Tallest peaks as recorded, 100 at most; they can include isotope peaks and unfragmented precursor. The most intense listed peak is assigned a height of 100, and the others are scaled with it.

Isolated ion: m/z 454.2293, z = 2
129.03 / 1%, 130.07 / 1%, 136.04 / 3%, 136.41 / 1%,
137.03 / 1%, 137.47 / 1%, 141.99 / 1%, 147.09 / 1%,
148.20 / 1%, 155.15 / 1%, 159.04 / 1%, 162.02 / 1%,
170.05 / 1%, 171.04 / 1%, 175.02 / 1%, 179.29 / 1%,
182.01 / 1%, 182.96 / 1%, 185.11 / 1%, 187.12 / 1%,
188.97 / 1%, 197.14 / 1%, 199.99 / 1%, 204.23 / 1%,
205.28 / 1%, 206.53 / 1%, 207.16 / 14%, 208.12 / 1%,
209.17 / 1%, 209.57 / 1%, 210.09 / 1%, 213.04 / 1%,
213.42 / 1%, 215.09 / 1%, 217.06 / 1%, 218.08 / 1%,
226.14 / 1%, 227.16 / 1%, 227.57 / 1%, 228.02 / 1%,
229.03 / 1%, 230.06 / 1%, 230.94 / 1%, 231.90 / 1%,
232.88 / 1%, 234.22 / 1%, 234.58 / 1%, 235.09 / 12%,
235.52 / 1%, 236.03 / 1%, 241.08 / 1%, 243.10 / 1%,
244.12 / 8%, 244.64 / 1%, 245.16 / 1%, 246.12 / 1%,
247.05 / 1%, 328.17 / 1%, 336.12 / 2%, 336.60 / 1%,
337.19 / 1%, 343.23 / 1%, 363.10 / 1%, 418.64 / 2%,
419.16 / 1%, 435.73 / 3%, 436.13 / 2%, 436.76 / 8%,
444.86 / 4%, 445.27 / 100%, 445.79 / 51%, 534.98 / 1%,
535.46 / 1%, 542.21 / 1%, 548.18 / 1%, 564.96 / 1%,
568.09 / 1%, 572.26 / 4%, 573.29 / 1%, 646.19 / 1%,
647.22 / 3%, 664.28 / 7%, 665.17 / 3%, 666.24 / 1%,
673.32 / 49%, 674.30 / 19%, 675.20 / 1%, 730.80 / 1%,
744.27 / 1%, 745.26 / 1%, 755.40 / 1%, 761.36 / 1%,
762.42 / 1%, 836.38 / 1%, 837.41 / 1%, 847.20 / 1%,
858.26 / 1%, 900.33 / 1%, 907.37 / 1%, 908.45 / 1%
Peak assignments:
y2 244.12
y5 572.26
y6 673.32
b2 235.09
b3 336.12
b6 664.28
b6-NH3 647.22
a2 207.16
prec-H2O 2+ 445.27
imm(Y) 136.04
y5 M+1 573.29
b6 M+1 665.17
y6 M+1 674.30
ID: AYTDNVPK
Confidence: 0.98
Other candidates: none found
Mods: none
Elemental formula: C40H62N10O14
Precursor error: -0.7 ppm
Bond coverage: 3 of 7
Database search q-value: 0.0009
Taxon: Saccharomyces cerevisiae
Neutral mass: 906.444 Da
Order not fixed by the main ion series: A1-Y2, D4-V6, P7-K8

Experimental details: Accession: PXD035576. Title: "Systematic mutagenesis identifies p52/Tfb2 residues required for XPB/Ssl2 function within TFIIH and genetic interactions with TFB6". Sample organism: Saccharomyces cerevisiae. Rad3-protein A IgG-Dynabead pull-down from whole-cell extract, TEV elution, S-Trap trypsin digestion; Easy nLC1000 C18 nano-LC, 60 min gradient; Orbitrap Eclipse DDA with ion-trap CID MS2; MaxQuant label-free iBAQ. Conditions of this sample: material: Rad3-protein A immunoprecipitate (TFIIH) from whole-cell extract; medium: CSM minus leucine; extract: IgG pull-down, TEV elution, trypsin digest. The proteins were cleaved with trypsin. Acquisition instrument: Orbitrap Eclipse. Expect fragment mass errors of up to 0.5 m/z.